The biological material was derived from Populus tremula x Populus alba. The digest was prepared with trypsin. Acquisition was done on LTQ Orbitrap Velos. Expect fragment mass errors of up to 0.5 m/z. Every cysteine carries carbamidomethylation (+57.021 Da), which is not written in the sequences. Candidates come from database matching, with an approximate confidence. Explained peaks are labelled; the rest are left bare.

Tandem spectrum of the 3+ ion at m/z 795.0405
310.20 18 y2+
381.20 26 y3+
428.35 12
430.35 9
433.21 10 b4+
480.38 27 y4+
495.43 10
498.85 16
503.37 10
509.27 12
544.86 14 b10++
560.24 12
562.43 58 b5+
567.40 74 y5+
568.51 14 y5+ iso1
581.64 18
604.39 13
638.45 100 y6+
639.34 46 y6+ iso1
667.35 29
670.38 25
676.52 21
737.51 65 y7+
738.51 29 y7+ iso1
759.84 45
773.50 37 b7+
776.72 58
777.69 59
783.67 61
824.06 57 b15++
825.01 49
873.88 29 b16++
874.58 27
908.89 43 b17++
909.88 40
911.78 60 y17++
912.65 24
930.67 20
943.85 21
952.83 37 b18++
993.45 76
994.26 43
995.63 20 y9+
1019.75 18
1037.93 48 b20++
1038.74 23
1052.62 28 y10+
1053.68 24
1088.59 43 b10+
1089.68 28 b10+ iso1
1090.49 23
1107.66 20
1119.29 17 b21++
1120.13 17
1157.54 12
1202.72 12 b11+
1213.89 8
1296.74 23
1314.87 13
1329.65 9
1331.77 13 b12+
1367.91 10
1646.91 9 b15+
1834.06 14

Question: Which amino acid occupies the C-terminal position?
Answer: That is lysine (K).

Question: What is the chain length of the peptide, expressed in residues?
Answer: Number of residues: 22.

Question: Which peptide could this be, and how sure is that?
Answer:
1. VAFDEPNPFANEGEEVASVAYK 0.99